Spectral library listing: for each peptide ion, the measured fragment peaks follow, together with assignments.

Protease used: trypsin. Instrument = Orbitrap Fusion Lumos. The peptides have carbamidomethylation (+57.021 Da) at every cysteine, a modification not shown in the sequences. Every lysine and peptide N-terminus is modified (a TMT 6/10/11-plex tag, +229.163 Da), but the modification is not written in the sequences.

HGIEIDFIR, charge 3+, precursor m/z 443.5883
102.055	6	E immonium
110.071	2	H immonium
112.087	1	R-17 immonium
116.071	3	?
120.080	21	F immonium
123.080	1	?
143.117	11	?
156.113	7	?
158.092	7	y(1)-17
169.619	1	?
173.149	5	?
175.086	1	?
175.119	40	y(1)
175.156	3	?
178.288	1	?
188.159	2	?
197.128	12	?
215.138	7	int IE-28
225.123	5	int IE-18
229.118	7	int ID
229.166	1	?
230.170	42	whole tag
233.164	15	int FI-28
235.107	15	int DF-28
243.133	2	int IE
245.092	1	?
246.167	1	?
249.098	1	?
254.671	2	?
261.159	4	int FI
263.102	13	int DF
271.176	15	y(2)-17
288.203	13	y(2)
305.160	1	?
324.686	1	b(4)-18^2
333.692	4	b(4)^2
339.233	49	a(1)
340.150	9	int EID-18
358.160	4	int EID
365.217	1	?
367.228	93	b(1)
376.186	5	int IDF
380.260	4	?
396.255	17	a(2)
400.234	2	?
418.244	7	y(3)-17
423.247	3	?
424.250	100	b(2)
435.271	51	y(3)
435.294	1	?
441.277	1	?
487.219	1	?
509.339	67	a(3)
533.271	5	y(4)-17
537.334	25	b(3)
550.298	35	y(4)
560.281	1	?
638.382	6	a(4)
663.382	17	y(5)
666.377	15	b(4)
673.368	1	?
774.414	9	y(6)-18
792.424	14	y(6)
894.488	1	b(6)
Conf.: 99%

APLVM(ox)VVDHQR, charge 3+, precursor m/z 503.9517
110.071	6	H immonium
112.087	3	R-17 immonium
155.118	5	?
166.086	4	?
175.118	17	y(1)
183.149	3	?
185.635	4	?
199.633	4	?
219.116	3	int VM(ox)-28
220.621	5	y(3)^2
230.170	25	whole tag
236.067	3	?
247.110	3	int VM(ox)
248.180	5	?
253.092	7	int DH
258.156	4	?
266.124	4	int HQ
268.139	3	?
273.212	6	a(1)
278.135	4	y(4)^2
286.151	5	y(2)-17
301.207	46	b(1)
303.177	8	y(2)
305.709	4	?
318.663	3	y(5)-18^2
352.161	3	int VDH
376.275	10	?
381.151	5	int DHQ
382.765	12	?
398.178	3	?
398.260	17	b(2)
405.199	6	?
423.210	8	y(3)-17
432.298	3	?
440.236	58	y(3)
468.250	3	?
476.247	3	?
482.619	3	precursor-64^3
483.349	28	a(3)
486.323	9	?
487.307	18	?
510.341	4	?
511.344	100	b(3)
538.236	3	y(4)-17
555.262	32	y(4)
582.417	14	a(4)
610.412	78	b(4)
636.390	3	?
637.304	4	y(5)-17
652.294	3	?
654.331	39	y(5)
664.314	3	?
693.450	10	b(5)-64
715.130	3	?
753.399	27	y(6)
757.447	12	b(5)
763.382	6	?
772.473	3	?
792.520	3	b(6)-64
819.413	3	?
836.437	20	y(7)-64
900.437	3	y(7)
935.502	3	y(8)-64
1193.864	3	?
Conf.: 99%